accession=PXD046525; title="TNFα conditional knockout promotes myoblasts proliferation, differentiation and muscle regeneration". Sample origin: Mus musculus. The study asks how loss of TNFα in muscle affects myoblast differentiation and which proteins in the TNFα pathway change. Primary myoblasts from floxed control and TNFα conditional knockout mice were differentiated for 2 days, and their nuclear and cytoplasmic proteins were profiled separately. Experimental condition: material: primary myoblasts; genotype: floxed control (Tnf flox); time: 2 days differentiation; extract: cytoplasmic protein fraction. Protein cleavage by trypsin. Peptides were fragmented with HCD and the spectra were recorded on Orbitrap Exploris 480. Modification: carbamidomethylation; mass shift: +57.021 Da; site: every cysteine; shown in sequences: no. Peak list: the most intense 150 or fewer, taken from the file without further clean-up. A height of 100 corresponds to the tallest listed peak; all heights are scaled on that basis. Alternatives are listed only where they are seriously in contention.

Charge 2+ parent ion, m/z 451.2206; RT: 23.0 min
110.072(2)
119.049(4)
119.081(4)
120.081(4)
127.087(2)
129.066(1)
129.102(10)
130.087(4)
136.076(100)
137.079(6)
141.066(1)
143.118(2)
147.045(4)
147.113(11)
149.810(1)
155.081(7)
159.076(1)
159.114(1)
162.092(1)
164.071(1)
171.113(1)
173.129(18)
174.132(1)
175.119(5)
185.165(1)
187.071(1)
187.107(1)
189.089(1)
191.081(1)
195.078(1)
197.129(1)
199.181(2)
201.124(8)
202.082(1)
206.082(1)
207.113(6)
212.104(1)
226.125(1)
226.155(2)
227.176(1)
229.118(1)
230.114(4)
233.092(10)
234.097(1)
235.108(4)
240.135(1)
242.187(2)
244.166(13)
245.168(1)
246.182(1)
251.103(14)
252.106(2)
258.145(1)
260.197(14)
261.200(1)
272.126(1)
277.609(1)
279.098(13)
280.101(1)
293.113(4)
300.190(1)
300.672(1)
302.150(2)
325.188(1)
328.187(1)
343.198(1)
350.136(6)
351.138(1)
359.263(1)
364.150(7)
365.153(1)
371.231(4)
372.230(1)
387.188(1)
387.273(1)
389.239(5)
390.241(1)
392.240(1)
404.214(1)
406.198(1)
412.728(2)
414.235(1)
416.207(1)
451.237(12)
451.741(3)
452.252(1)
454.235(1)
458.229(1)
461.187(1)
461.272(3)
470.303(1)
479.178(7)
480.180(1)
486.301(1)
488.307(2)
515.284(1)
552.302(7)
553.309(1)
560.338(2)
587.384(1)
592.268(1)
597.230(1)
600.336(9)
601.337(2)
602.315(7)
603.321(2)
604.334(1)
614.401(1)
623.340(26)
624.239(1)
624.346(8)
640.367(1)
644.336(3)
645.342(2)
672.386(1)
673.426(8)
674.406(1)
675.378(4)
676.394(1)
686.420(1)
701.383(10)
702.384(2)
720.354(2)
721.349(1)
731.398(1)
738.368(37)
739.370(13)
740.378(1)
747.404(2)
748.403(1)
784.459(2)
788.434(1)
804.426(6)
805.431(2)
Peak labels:
147.113  y1
260.197  y2
389.239  y3
552.302  y4
623.340  y5
738.368  y6
279.098  b2
350.136  b3
129.102  y1-H2O
130.087  y1-NH3
242.187  y2-H2O
371.231  y3-H2O
720.354  y6-H2O
251.103  a2
159.076  int(DA-CO)
187.071  int(DA)
207.113  int(AY-CO)
235.108  int(AY)
293.113  int(YE)
364.150  int(AYE)
406.198  int(YEL)
479.178  int(DAYE)
136.076  immonium Y
137.079  immonium Y isotope
252.106  a2 isotope
261.200  y2 isotope
280.101  b2 isotope
351.138  b3 isotope
365.153  int(AYE) isotope
390.241  y3 isotope
480.180  int(DAYE) isotope
553.309  y4 isotope
624.346  y5 isotope
739.370  y6 isotope
740.378  y6 2nd isotope
First choice: YDAYELK
Probability: 99%
Mods: none; Monoisotopic mass: 900.4229 Da; Precursor mass error: +4.2 ppm; Matched intensity: 58%; Cleavages seen: 6 of 6; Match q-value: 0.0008; Protein: Annexin A5 (Anxa5, P48036); Residues: 89-95; Species: Mus musculus; Precursor neutral mass: 900.427 Da; Specificity: one end was not made by the enzyme; Order not fixed by the main ion series: none